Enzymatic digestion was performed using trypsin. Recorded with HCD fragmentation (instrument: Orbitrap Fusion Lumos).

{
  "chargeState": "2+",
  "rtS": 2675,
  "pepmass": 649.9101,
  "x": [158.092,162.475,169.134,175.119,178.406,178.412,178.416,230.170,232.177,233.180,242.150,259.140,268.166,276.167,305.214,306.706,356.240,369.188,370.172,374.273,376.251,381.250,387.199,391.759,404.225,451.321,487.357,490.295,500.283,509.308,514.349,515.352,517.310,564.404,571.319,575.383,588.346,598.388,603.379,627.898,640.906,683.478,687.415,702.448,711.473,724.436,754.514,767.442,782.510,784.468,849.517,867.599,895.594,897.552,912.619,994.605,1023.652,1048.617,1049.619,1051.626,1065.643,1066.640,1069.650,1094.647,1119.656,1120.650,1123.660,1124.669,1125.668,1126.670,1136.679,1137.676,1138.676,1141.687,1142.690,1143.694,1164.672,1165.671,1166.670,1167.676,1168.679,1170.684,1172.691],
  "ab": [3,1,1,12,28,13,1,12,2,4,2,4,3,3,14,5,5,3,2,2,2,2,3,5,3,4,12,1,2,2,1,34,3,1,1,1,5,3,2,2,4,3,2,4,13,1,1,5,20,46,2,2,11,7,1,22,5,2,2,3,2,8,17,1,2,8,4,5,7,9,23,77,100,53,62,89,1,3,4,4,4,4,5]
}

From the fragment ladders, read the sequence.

A precursor at m/z 649.9101 with charge 2+ means a neutral mass of 1297.806 Da.

y series, reading in from the C-terminus, initial value water plus a proton (19.018):
y1 175.119: +156.101 = R
y2 276.167: +101.048 = T
y3 404.225: +128.058 = Q
y4 517.310: +113.085 = L/I
y5 588.346: +71.036 = A
y6 687.415: +99.069 = V
y7 784.468: +97.053 = P
y8 897.552: +113.084 = L/I
MH+ exceeds the last y ion by 401.26, corresponding to P with the terminal +304.21

b series, read from the N-terminus, beginning at a proton (1.007):
b2 515.352: +514.345 = possibly L/I + P, after taking off the terminal +304.21
b4 711.473: +196.121 = possibly P + V
b5 782.510: +71.037 = A
b6 895.594: +113.084 = L/I
b7 1023.652: +128.058 = Q
What remains between the final b ion and the whole peptide (MH+, less water)? 257.15 = possibly R + T

Spectrum assigned to (tmtpro)-PLPVALQTR (calc. 1297.804 Da). The mass differences alone cannot distinguish L from I.

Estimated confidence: 0.99
What each peak is: 158.092 is y1-NH3+, 175.119 is y1+, 259.140 is y2-NH3+, 268.166 is int PVA, 276.167 is y2+, 305.214 is whole tag, 374.273 is a1+, 381.250 is int LPVA, 387.199 is y3-NH3+, 404.225 is y3+, 487.357 is a2+, 500.283 is y4-NH3+, 509.308 is int PVALQ, 515.352 is b2+, 517.310 is y4+, 571.319 is y5-NH3+, 588.346 is y5+, 640.906 is precursor-H2O++, 683.478 is a4+, 687.415 is y6+, 711.473 is b4+, 754.514 is a5+, 767.442 is y7-NH3+, 782.510 is b5+, 784.468 is y7+, 867.599 is a6+, 895.594 is b6+, 897.552 is y8+, 1023.652 is b7+